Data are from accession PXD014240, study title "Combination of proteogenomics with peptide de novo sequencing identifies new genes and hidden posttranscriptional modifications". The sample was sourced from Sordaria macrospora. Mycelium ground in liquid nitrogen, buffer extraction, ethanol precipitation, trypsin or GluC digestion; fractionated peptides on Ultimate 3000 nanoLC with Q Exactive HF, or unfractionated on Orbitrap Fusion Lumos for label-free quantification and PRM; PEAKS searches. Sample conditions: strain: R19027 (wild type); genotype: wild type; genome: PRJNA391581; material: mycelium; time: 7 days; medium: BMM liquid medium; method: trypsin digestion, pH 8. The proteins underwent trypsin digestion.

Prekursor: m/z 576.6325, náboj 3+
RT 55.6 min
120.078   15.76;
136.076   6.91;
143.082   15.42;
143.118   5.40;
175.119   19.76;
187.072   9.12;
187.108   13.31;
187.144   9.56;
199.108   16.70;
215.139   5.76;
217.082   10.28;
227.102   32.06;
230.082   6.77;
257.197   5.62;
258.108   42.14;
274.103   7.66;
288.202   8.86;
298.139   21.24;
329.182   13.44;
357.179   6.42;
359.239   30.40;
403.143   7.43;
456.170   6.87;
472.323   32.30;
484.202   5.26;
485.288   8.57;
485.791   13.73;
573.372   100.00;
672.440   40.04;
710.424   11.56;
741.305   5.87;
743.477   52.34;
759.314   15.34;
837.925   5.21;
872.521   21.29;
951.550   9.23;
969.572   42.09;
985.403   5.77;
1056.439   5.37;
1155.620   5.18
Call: AADVSEGEPEAVTLAIR 0.99
Theoretical neutral mass: 1726.8737 Da
From protein: RanBD1 domain-containing protein (SMACR_01879, A0A8S8ZYP0)
Location: 187-203
Measured neutral mass: 1726.876 Da
Peptide ends: one end was not made by the enzyme
Residues whose order the peaks leave open: S5-E8
Peak assignments: 143.082 b2; 175.119 y1; 187.072 int AD; 187.108 int VS; 187.144 int TL-CO; 199.108 int EP-CO; 215.139 int TL; 217.082 int SE; 227.102 int EP; 258.108 b3; 274.103 int SEG; 288.202 y2; 298.139 int PEA; 329.182 a4; 357.179 b4; 359.239 y3; 403.143 int SEGE; 472.323 y4; 485.288 y9++; 573.372 y5; 672.440 y6; 741.305 b8-H2O; 743.477 y7; 759.314 b8; 872.521 y8; 969.572 y9; 985.403 b10; 1056.439 b11